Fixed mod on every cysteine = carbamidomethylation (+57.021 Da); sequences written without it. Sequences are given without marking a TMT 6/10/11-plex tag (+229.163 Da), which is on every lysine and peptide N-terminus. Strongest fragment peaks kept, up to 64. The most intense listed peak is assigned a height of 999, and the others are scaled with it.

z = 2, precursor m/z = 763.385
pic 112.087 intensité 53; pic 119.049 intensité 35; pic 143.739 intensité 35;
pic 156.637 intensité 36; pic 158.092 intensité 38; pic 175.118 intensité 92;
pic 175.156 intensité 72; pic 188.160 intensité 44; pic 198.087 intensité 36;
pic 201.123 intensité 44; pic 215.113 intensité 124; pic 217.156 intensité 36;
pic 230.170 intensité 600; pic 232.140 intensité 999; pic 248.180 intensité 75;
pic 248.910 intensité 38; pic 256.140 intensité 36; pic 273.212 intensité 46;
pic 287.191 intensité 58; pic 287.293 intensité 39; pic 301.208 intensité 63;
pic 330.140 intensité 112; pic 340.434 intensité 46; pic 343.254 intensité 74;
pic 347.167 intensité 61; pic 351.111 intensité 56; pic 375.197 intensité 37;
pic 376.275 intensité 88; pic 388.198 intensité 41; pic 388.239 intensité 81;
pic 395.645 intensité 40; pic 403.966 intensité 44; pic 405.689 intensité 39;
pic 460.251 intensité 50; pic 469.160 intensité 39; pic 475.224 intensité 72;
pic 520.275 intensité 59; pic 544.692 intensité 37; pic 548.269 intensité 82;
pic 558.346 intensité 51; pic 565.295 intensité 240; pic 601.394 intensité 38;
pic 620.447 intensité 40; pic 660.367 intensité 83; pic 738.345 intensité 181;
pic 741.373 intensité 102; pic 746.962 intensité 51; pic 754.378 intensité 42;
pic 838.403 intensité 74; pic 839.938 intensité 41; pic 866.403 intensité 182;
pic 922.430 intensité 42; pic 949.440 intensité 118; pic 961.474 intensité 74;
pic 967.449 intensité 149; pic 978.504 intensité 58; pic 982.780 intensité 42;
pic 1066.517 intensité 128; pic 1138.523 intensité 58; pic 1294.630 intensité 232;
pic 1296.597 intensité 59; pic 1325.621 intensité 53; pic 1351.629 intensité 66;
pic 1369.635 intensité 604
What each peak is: {"immonium R-NH3": 112.087, "y1-NH3": 158.092, "y1": 175.118, "int. TV": 201.123, "y2-NH3": 215.113, "cleaved tag": 230.170, "y2": 232.140, "b1": 287.191, "y3-NH3": 330.140, "y3": 347.167, "int. CW[Trp->Kynurenin]": 351.111, "b2": 388.239, "y4": 460.251, "a3": 520.275, "b3": 548.269, "y6": 660.367, "b4": 738.345, "parent-H2O(2+)": 754.378, "a5": 838.403, "b5": 866.403, "b6-H2O": 949.440, "y8-NH3": 961.474, "b6": 967.449, "y8": 978.504, "b7": 1066.517, "y9": 1138.523, "b9": 1294.630}
Assignment: GTCW[Trp->Kynurenin]QTVIDGR
Reliability: probable, 90%
Elemental formula: C61[13C]4H105N18[15N]O21S
Calculated mass: 1524.7558 Da
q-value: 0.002
Organism: Mus musculus
Neutral mass: 1524.755 Da
Stretches of unproven order: none

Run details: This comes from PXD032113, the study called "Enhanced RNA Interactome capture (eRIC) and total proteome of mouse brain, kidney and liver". The sample analysed here came from Mus musculus. Conditions of this sample: strain: C57BL/6J; genotype: wild type. Proteolysis: trypsin. Acquisition was done on Orbitrap Fusion Lumos.